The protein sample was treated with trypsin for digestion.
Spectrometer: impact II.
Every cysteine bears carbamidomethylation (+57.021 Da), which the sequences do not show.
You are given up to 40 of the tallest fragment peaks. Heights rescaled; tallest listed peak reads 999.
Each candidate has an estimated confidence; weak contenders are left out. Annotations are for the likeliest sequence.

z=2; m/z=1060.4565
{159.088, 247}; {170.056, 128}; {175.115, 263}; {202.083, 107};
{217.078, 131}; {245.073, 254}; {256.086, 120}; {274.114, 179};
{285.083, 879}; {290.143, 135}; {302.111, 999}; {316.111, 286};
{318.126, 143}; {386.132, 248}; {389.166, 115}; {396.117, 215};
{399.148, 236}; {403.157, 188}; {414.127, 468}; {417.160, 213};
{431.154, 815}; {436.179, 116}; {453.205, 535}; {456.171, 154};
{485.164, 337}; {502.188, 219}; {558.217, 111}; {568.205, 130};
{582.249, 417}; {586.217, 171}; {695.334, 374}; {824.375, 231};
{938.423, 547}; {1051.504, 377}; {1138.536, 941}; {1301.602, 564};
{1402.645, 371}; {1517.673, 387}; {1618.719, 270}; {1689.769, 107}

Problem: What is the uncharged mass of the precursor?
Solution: 2118.898 Da, the result of (m/z minus 1.00728) times 2.

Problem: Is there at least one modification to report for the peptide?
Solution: The answer is no.

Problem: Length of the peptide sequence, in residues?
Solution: Peptide length = 17 residues.

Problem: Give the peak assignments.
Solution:
290.14 y2
453.21 y3
582.25 y4
695.33 y5
824.38 y6
938.42 y7
1051.50 y8
1138.54 y9
1301.60 y10
1402.65 y11
1517.67 y12
1618.72 y13
1689.77 y14
302.11 b2
431.15 b3
502.19 b4
436.18 y3-NH3
274.11 a2
403.16 a3
316.11 internal DEA
318.13 internal TDT
389.17 internal ATDT
417.16 internal DEAT

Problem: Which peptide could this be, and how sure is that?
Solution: WDEATDTYSLNELEYDR
Confidence: almost certain, 99%

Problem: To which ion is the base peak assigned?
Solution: m/z 302.111 is due to b2, that is, the first 2 residues (WD), charge 1+.

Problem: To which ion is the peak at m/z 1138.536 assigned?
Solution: Identity of m/z 1138.536: y9 - the last 9 residues (SLNELEYDR), charge 1+.

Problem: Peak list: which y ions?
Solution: y2, y3, y4, y5, y6, y7, y8, y9, y10, y11, y12, y13 and y14.

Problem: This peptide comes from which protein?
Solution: Tail tubular protein B (gp34, A9J7C0), residues 355 to 371.